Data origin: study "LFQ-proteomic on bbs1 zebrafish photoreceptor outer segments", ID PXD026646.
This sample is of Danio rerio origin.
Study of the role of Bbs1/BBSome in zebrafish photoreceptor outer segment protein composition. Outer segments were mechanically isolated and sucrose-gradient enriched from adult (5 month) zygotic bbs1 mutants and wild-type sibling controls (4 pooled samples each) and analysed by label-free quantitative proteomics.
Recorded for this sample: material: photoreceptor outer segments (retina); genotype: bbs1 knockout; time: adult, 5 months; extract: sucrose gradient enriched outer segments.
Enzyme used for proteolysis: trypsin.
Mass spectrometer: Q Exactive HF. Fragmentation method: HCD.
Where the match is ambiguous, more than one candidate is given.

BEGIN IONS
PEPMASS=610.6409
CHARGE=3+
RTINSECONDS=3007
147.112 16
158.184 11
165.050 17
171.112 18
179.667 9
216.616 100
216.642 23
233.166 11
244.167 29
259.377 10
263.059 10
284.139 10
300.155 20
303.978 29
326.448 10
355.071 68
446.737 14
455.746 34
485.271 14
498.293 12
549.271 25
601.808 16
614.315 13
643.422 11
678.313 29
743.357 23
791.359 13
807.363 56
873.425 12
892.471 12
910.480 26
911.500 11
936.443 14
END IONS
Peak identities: 147.112 = y1+ | 244.167 = y2+ | 300.155 = internal LAD | 446.737 = b8-H2O++ | 455.746 = b8++ | 485.271 = y5-CH4SO+ | 549.271 = y5+ | 614.315 = y6-CH4SO+ | 678.313 = y6+ | 743.357 = y7-CH4SO+ | 807.363 = y7+ | 892.471 = b8-H2O+ | 910.480 = b8+
Rank 1: KLMHLADTIEEGTM(ox)PK
How sure: 0.90
Modifications: oxidation on M14; Monoisotopic mass: 1828.9063 Da; Precursor error: -3.0 ppm; Explained intensity: 43%; Bond coverage: 6 of 15; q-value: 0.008; From protein: Guanine nucleotide-binding protein (G protein), alpha transducing activity polypeptide 1 (gnat1, Q90WX6); Protein positions: 102-117; Residues the ladder does not order: K1-T8, G12-M14